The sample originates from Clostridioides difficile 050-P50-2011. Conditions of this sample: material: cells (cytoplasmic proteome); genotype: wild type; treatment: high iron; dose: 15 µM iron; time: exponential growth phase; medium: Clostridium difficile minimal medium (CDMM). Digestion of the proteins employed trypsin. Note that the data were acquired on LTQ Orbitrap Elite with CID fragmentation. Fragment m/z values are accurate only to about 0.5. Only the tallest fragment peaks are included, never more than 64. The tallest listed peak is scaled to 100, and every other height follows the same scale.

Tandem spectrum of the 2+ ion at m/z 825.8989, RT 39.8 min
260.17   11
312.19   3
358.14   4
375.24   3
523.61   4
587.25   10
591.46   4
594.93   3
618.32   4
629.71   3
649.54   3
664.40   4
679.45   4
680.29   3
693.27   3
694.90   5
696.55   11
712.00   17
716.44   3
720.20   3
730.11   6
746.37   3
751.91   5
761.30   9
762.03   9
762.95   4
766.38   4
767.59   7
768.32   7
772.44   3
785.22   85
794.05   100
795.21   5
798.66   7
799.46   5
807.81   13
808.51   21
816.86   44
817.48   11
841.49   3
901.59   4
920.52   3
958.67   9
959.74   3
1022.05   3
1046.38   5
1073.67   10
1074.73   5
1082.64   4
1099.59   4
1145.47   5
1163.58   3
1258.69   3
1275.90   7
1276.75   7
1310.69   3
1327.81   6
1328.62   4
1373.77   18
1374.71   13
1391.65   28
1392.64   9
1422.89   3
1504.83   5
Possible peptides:
* EVM[Oxidation]SDDNKEVLDIK (0.99)
Modified residues: oxidation on M3; Calculated monoisotopic mass: 1649.7818 Da; Share of listed intensity explained: 35%; Backbone bonds with an ion: 11 of 13; Neutral mass: 1649.783 Da
Annotation: y2+ 260.17 | y3+ 375.24 | y5+ 587.25 | y10++ 594.93 | b6+ 693.27 | b12++ 696.55 | y12++ 712.00 | y6+ 716.44 | y13++ 761.30 | p-H2O++ 816.86 | y8+ 958.67 | y8+ isotope 959.74 | b9-H2O+ 1046.38 | y9+ 1073.67 | y9+ isotope 1074.73 | b10-H2O+ 1145.47 | b10+ 1163.58 | y11+ 1275.90 | b12-H2O+ 1373.77 | b12+ 1391.65 | b12+ isotope 1392.64 | y12+ 1422.89